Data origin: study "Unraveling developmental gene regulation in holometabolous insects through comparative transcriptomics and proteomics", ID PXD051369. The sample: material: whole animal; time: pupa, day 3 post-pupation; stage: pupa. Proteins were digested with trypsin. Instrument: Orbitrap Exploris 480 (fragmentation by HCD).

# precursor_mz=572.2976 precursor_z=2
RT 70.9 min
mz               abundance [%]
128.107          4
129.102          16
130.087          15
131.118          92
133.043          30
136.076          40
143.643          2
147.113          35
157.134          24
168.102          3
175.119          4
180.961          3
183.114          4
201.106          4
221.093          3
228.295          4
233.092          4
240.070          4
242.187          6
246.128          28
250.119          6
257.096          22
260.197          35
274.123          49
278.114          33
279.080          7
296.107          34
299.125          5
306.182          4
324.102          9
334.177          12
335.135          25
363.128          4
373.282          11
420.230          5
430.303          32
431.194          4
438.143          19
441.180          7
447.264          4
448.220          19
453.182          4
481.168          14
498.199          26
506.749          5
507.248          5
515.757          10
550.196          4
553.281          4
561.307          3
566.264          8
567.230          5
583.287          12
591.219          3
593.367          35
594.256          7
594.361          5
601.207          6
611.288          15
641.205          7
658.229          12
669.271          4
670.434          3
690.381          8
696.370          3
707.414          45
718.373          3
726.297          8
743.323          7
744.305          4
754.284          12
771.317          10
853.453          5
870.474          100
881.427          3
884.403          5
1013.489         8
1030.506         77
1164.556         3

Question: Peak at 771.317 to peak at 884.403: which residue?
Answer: The spacing comes out at 113.086. That corresponds to leucine or isoleucine (L/I), residue mass 113.084.

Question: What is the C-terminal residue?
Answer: Lysine (K)

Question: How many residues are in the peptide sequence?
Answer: Peptide length = 9 residues.

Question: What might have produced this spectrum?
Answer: IC[+57.0215]YNYGIIK (prob. 99%)

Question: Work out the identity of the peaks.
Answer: {"870.474": "y7", "1030.506": "y8", "274.123": "b2", "707.414": "y6", "136.076": "immonium Y", "260.197": "y2", "593.367": "y5", "147.113": "y1", "296.107": "int. C[+57.0215]Y-CO", "278.114": "int. YN", "430.303": "y4", "133.043": "immonium C(cam)", "246.128": "a2", "498.199": "int. YNYG", "335.135": "int. NYG", "448.220": "int. NYGI", "438.143": "int. C[+57.0215]YN", "129.102": "y1-H2O", "130.087": "y1-NH3", "754.284": "b6-NH3", "334.177": "int. YGI", "373.282": "y3", "771.317": "b6", "515.757": "y8++", "324.102": "int. C[+57.0215]Y", "690.381": "y6-NH3", "743.323": "a6", "441.180": "int. YNY", "250.119": "int. YN-CO", "242.187": "y2-H2O", "601.207": "int. C[+57.0215]YNY", "507.248": "y8-NH3++", "853.453": "y7-NH3", "884.403": "b7", "447.264": "int. YGII", "221.093": "int. YG"}